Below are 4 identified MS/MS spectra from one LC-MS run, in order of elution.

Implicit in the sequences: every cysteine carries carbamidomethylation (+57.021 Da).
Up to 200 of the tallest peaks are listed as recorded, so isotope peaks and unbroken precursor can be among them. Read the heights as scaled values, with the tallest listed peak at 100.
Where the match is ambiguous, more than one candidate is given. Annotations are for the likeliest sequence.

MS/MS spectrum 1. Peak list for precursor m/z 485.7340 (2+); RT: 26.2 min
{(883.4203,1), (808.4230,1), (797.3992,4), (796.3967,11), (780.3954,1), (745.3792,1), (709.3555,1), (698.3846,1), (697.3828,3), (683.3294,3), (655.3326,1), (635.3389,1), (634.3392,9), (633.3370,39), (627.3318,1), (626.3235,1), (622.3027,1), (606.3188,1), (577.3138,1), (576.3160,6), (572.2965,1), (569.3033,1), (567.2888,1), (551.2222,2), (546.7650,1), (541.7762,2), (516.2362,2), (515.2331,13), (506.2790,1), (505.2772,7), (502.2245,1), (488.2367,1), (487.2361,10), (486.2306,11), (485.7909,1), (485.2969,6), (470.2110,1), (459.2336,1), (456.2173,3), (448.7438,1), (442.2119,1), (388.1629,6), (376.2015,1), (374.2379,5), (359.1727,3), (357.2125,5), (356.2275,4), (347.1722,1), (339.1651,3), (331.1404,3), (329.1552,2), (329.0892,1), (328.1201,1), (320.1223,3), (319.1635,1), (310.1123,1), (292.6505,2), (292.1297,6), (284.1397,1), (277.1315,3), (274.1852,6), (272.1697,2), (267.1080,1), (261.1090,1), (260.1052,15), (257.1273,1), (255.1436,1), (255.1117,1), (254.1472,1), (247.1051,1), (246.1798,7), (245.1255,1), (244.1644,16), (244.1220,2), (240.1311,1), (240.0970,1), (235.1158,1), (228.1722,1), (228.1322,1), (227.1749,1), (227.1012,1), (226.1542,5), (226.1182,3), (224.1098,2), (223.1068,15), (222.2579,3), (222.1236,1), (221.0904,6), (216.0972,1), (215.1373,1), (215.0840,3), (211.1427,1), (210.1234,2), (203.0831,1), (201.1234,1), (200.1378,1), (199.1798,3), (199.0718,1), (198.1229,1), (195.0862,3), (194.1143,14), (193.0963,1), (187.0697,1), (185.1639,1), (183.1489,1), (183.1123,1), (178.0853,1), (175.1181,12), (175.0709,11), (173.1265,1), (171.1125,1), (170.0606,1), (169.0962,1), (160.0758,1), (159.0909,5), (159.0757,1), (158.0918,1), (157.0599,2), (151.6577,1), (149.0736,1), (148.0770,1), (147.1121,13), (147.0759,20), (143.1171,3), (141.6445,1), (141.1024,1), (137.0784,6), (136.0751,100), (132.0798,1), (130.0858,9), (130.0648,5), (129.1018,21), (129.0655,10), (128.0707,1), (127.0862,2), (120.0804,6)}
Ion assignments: immonium Y (136.0751), y6 (633.3370), y1-18 (129.1018), a2 (147.0759), MQ internal (260.1052), y1 (147.1121), y7 (796.3967), b2 (175.0709), GA internal (129.0655), y6 M+1 (634.3392), y1-17 (130.0858), y2 (246.1798), y4 (505.2772), YG internal (221.0904), y5 (576.3160), YGA internal (292.1297), immonium Y M+1 (137.0784), GAMQ internal (388.1629), y3 (374.2379), y3-17 (357.2125), y7 M+1 (797.3992), y3-18 (356.2275), MQV internal (359.1727), b3-18 (320.1223), AMQ internal (331.1404), b2-18 (157.0599), YG-28 internal (193.0963), QV-28 internal (200.1378), y5 M+1 (577.3138), y6 M+2 (635.3389), y4 M+1 (506.2790), QV internal (228.1322), AM internal (203.0831), y8 (883.4203), MQ internal M+1 (261.1090)
Candidate peptides: {"SSYGAMQVK": "very high, 99%"}
Formula: C41H67N11O14S
Calculated monoisotopic mass: 969.4590 Da
Order taken from the database: none

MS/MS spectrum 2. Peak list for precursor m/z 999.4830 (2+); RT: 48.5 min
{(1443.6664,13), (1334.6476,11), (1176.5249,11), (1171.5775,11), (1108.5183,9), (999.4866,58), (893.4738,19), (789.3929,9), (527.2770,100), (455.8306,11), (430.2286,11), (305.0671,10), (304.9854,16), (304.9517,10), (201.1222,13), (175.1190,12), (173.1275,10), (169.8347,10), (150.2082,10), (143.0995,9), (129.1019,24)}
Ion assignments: y5 (527.2770), parent^2 (999.4866), y1-18 (129.1019), b9 (893.4738), b2 (201.1222), b11 (1171.5775), y10 (1176.5249), b12 (1334.6476), y4 (430.2286), a2 (173.1275)
Candidate peptides: {"SLLSGNHIAYDYHPPADK": "high, 90%"}
Formula: C90H132N24O28
Calculated monoisotopic mass: 1996.9643 Da
Source protein: Histone-lysine N-methyltransferase SETDB1 (Setdb1, O88974)
Order taken from the database: S1-L2, L3-I8, Y10-D11, P15-K18

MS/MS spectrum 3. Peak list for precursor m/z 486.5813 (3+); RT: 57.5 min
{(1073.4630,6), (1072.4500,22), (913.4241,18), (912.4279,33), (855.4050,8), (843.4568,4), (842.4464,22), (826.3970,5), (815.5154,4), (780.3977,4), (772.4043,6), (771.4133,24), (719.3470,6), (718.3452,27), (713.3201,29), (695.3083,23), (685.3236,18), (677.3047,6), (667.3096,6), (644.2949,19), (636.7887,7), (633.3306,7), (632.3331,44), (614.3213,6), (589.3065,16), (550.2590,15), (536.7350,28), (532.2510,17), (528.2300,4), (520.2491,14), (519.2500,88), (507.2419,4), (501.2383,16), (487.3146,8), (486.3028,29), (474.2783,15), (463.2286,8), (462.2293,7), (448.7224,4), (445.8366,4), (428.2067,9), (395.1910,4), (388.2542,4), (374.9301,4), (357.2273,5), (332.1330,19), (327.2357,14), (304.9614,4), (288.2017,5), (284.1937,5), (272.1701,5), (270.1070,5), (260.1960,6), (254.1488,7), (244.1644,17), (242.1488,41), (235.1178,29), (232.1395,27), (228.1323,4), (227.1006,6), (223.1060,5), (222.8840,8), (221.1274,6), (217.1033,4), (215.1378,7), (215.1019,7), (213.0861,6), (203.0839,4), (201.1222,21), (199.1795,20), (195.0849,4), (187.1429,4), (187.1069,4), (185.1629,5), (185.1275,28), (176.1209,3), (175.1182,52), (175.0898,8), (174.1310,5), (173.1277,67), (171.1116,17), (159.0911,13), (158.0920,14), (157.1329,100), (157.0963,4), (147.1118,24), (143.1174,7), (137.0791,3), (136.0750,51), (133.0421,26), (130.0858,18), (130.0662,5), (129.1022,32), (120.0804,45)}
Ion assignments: y5 (519.2500), y1 (175.1182), immonium Y (136.0750), y6 (632.3331), b2 (235.1178), b6 (713.3201), y2 (232.1395), b6-18 (695.3083), b3-18 (332.1330), a6 (685.3236), b5-18 (532.2510), y5-18 (501.2383), b5 (550.2590), y5 M+1 (520.2491), y1-17 (158.0920), b4 (463.2286), y6 M+1 (633.3306), y4 (462.2293), y6-18 (614.3213), ILG internal (284.1937), y4-17^2 (223.1060), y1 M+1 (176.1209), immonium Y M+1 (137.0791)
Candidate peptides: {"HPDISYILGTEGR": "very high, 99%"}
Formula: C64H100N18O21
Calculated monoisotopic mass: 1456.7310 Da
Source protein: Nuclear pore complex protein Nup107 (Nup107, Q8BH74)
Order taken from the database: H1-P2, D3-I4, T10-E11
Apparently also in the isolation window: ALSLCGHEDWIR/3 at m/z 486.24, with b2 (185.1275), y2 (288.2017), y3 (474.2783), y4 (589.3065), y5 (718.3452), y6 (855.4050), y7 (912.4279)

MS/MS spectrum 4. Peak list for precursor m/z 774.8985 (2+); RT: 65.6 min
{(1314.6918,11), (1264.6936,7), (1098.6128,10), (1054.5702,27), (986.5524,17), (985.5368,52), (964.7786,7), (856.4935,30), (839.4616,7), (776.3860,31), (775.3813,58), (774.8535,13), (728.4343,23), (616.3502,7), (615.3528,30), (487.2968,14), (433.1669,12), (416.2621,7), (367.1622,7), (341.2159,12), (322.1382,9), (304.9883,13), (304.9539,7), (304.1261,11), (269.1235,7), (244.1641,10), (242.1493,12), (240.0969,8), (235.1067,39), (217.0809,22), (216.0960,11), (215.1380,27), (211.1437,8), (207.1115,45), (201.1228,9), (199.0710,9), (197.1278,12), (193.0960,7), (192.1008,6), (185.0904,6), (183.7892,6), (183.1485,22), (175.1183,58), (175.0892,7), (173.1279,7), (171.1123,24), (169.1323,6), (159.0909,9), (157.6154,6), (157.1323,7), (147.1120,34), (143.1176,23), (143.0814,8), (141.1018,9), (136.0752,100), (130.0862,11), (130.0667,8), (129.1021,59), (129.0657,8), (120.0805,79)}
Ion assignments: immonium Y (136.0752), y1 (175.1183), y8 (985.5368), a2 (207.1115), b2 (235.1067), y7 (856.4935), y5 (615.3528), y6 (728.4343), SE internal (217.0809), y4 (487.2968), QL internal (242.1493), b4-18 (433.1669), y11 (1314.6918), b3-18 (304.1261), y9 (1098.6128), b3 (322.1382), SE-18 internal (199.0710), y5 M+1 (616.3502), y7-17 (839.4616), y3 (416.2621)
Candidate peptides: {"AYSEIEQLQAQIR": "very high, 99%"}
Formula: C67H109N19O23
Calculated monoisotopic mass: 1547.7944 Da
Order taken from the database: A1-Y2, Q11-I12

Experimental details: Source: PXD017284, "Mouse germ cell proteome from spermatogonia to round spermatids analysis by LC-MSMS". Taxonomy: Mus musculus. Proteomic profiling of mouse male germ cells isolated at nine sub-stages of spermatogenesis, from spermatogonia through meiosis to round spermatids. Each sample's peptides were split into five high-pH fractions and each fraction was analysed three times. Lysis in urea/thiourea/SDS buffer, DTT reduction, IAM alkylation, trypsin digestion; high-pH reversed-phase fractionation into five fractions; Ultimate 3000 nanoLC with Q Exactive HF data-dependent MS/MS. Sample conditions: material: male germ cells; fraction: fraction 2. The sample was digested using trypsin. These are HCD spectra acquired on Q Exactive HF.